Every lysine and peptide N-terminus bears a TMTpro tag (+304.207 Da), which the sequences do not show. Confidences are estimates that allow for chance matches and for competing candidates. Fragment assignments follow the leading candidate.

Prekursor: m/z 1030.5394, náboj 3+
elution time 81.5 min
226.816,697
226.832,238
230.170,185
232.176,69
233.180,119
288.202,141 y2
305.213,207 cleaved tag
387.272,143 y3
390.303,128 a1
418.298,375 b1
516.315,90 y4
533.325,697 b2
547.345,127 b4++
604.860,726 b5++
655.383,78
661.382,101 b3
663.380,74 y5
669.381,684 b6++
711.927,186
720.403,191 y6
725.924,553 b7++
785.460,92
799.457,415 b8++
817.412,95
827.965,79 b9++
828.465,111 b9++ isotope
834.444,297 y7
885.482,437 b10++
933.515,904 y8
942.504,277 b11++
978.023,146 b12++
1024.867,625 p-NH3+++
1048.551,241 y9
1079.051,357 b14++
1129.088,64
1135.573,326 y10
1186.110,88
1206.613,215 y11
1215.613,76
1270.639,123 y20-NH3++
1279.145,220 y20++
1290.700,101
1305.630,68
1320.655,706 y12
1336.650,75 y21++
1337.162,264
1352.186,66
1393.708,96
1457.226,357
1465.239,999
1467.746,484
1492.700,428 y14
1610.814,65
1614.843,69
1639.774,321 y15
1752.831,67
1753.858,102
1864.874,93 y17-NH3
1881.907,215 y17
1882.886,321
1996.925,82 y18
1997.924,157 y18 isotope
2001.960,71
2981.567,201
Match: IDQKDELFGDNASDVNGFEVLR
Certainty: 0.99
Elemental formula: C123[13C]14H215N31[15N]4O45 | Calculated mass: 3088.5962 Da | Matched intensity: 68% | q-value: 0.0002 | From protein: Hemolysin-type calcium binding protein / bacteriocin (frpC, Q6ML14) | Location: 298-319

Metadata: The specimen is from Bdellovibrio bacteriovorus HD100. Conditions of this sample: strain: HD100 and K-12 MG1655; material: cell pellet; genotype: wild type; medium: Ca/HEPES buffer. For digestion, trypsin was used. Acquired on Orbitrap Fusion Lumos.